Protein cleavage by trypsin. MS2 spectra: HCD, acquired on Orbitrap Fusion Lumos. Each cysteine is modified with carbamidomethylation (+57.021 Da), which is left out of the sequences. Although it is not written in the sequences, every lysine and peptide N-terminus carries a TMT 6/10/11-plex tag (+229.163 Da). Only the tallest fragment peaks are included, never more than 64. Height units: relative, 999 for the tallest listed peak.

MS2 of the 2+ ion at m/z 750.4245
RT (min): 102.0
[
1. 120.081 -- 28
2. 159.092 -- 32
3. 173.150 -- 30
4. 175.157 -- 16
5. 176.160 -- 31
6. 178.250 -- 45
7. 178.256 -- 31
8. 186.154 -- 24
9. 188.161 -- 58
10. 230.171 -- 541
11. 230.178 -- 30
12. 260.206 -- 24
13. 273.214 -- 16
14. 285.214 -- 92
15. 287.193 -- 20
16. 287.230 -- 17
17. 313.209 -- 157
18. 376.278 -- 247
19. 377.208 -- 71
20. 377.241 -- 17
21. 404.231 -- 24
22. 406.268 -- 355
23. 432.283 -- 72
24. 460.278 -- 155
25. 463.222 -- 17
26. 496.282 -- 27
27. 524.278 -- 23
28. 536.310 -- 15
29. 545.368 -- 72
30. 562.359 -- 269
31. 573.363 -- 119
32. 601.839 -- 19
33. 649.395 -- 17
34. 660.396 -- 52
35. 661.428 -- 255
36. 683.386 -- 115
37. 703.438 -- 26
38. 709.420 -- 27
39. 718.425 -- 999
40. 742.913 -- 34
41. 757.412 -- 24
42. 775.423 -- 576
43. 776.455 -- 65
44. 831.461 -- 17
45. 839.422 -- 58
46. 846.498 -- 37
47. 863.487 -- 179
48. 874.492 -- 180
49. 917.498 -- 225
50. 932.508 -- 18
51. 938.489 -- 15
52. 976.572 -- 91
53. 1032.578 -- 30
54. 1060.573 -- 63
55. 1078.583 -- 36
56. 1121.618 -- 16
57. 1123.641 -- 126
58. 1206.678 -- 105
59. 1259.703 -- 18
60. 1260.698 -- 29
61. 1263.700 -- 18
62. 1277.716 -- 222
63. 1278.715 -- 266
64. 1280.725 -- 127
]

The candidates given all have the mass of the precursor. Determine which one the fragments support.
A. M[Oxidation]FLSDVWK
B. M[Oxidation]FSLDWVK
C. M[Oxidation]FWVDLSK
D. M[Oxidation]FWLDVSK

A
b and y ion matches: 11 for A, 8 for B, 5 for C and 5 for D.

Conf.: 99%
What each peak is: 120.081: immonium F, 159.092: immonium W, 230.171: cleaved tag, 376.278: y1, 377.208: b1, 460.278: b2-CH4SO, 463.222: internal FLSD, 496.282: a2, 524.278: b2, 562.359: y2, 573.363: b3-CH4SO, 660.396: b4-CH4SO, 661.428: y3, 718.425: prec-CH4SO++, 775.423: b5-CH4SO, 776.455: y4, 839.422: b5, 863.487: y5, 874.492: b6-CH4SO, 938.489: b6, 976.572: y6, 1060.573: b7-CH4SO, 1123.641: y7